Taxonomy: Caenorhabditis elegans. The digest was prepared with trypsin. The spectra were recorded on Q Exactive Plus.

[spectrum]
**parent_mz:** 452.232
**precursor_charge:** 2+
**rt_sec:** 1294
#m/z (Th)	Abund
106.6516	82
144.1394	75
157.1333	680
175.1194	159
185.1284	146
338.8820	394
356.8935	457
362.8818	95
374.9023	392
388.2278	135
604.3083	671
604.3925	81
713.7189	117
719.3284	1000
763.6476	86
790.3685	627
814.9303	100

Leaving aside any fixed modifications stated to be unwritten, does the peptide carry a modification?
No, nothing to report.

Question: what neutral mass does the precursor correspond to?
A neutral mass of 902.449 Da follows from (m/z − 1.00728) × 2.

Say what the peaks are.
175.12 -> y1 +R, 388.23 -> y3 +NV, 604.31 -> y5 +SE, 719.33 -> y6 +D, 790.37 -> y7 +A, 185.13 -> b2 +LA, 157.13 -> a2

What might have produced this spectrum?
LADSENVR
How sure: almost certain, 99%

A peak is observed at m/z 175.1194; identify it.
For m/z 175.1194, the assignment is y1: the last residue (R), charge 1+.

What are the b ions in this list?
b2.

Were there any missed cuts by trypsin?
None present.